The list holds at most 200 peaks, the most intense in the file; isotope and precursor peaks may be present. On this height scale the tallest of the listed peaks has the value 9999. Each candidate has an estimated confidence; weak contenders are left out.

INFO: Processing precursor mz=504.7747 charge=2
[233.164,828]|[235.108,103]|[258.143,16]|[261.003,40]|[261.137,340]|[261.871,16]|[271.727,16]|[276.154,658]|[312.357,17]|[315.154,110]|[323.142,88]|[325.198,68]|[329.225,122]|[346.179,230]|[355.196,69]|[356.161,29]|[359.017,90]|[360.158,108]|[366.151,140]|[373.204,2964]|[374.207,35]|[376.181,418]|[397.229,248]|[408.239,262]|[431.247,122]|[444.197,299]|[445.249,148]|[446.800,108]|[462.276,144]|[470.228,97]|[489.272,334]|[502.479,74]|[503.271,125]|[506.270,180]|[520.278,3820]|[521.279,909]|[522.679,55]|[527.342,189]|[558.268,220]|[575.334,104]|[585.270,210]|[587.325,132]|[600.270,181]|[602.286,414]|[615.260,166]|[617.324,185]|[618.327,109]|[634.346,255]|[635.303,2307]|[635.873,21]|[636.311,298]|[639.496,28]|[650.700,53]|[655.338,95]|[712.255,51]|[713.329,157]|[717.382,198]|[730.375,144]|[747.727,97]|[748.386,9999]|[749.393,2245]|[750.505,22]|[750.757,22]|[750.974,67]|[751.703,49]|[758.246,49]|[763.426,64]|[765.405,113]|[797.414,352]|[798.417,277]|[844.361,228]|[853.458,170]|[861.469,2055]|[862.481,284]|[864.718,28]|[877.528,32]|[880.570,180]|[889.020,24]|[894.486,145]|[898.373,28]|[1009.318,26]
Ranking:
#1 FLIDFPEK [0.99]
Modified residues: none
Chemical formula: C50H73N9O13
Monoisotopic mass: 1007.5328 Da
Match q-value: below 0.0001
From protein: Fused isobutyryl-CoA mutase (icmF, A0A1J7CIH4)
Residues: 220-227
Taxon: Flavobacterium johnsoniae
Observed mass: 1007.535 Da
Order not fixed by the main ion series: E7-K8
Identified fragments: 748.386 = y6, 520.278 = y4, 373.204 = y3, 635.303 = y5, 749.393 = y6 M+1, 861.469 = y7, 521.279 = y4 M+1, 233.164 = a2, 276.154 = y2, 489.272 = b4, 636.311 = y5 M+1, 730.375 = y6-H2O, 431.247 = y7^2, 360.158 = internal DFP, 355.196 = y3-H2O, 374.207 = y3 M+1, 258.143 = y2-H2O

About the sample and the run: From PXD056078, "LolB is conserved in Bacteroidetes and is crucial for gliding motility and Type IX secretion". The specimen is from Flavobacterium johnsoniae. Protein digestion was performed with trypsin. Instrument for these spectra: timsTOF Pro.